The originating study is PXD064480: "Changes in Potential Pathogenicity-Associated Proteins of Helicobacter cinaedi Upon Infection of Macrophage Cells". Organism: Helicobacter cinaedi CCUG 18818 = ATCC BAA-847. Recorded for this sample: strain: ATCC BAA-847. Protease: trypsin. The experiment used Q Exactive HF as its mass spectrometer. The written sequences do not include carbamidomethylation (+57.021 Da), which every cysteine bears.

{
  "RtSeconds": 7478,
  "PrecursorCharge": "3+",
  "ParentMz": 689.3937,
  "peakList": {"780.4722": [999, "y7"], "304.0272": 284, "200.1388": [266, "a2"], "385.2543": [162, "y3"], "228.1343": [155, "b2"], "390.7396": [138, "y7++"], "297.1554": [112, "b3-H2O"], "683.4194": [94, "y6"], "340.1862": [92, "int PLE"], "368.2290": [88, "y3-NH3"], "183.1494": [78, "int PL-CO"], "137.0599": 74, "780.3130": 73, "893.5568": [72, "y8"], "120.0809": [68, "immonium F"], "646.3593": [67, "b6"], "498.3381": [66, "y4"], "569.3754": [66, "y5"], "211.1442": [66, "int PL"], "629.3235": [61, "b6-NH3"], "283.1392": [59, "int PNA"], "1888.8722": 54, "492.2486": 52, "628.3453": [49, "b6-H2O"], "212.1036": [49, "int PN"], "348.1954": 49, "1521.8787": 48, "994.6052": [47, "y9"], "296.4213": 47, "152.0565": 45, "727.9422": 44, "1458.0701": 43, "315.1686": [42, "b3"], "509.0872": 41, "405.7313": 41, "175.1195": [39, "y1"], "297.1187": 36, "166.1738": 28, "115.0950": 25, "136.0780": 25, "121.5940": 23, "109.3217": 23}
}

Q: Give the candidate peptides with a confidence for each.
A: NLSLFAPLESTLPNALPLR, 0.99

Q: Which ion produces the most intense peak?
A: m/z 780.4722 is y7: the last 7 residues (PNALPLR), charge 1+.

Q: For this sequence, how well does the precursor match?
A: With a calculated m/z of 689.3930, the error comes to +1.0 ppm.